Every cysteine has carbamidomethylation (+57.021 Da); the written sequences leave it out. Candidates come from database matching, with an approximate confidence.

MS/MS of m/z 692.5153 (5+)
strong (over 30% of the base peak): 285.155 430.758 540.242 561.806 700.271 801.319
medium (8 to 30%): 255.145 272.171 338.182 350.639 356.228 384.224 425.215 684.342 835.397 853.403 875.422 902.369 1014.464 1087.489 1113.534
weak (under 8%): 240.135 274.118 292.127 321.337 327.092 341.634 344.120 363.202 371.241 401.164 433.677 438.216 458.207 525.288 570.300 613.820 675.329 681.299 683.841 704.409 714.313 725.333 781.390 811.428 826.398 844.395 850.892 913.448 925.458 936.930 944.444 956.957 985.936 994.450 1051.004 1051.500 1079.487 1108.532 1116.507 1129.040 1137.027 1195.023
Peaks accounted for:
b3: 285.155
y2: 338.182
y5-H2O^2: 341.634
int(GNGD): 344.120
y5^2: 350.639
a4: 356.228
b4: 384.224
y6^2: 401.164
y3: 425.215
y4: 540.242
b5: 570.300
y5: 700.271
y6: 801.319
y7: 902.369
b19^2: 1051.004
b19^2 iso1: 1051.500
First choice: GLNVWDGFTHRYPEKGGADLGNGDTTCDSYR - highly likely
Chemical formula: C148H216N44O51S
Monoisotopic mass: 3457.5382 Da
Precursor error: +0.6 ppm
Neutral mass: 3457.540 Da
Order not shown by the fragments: G1-N3, D6-D19, L20-D24, Y30-R31

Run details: Taxonomy: Arabidopsis thaliana. The sample: strain: Col-0; material: flower buds. Protease for the digest: trypsin. The spectra were recorded on Q Exactive.